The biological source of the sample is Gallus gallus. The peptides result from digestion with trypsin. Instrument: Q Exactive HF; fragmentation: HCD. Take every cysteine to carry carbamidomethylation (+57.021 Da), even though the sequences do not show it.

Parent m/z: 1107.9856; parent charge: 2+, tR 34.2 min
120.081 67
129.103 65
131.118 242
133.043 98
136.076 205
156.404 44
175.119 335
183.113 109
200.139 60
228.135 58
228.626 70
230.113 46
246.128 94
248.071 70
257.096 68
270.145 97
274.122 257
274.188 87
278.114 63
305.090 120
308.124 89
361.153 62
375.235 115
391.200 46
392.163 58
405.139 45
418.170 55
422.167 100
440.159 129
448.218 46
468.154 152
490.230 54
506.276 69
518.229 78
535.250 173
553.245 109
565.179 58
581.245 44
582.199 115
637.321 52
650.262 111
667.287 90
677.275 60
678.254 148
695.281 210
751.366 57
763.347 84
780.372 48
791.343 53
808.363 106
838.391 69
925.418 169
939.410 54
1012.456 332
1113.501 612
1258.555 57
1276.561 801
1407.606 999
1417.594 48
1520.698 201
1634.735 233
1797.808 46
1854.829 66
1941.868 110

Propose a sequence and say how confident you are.
ICSGYNIMYTSSSNMMTVR
Est. probability: 99%

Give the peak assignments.
133.043: immonium C(cam)
136.076: immonium Y
175.119: y1
200.139: internal NI-28
228.135: internal NI
246.128: a2
248.071: internal CS
274.122: b2
274.188: y2
278.114: internal YN
305.090: internal CSG
308.124: internal SGY
361.153: b3
375.235: y3
391.200: internal YNI
418.170: b4
422.167: internal SGYN
448.218: internal GYNI
468.154: internal CSGY
506.276: y4
553.245: a5
581.245: b5
637.321: y5
667.287: a6
677.275: b6-18
678.254: b6-17
695.281: b6
751.366: y6
780.372: a7
791.343: b7-17
808.363: b7
838.391: y7
925.418: y8
939.410: b8
1012.456: y9
1113.501: y10
1258.555: y11-18
1276.561: y11
1407.606: y12
1520.698: y13
1634.735: y14
1797.808: y15
1854.829: y16
1941.868: y17

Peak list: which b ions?
b2, b3, b4, b5, b6, b7 and b8.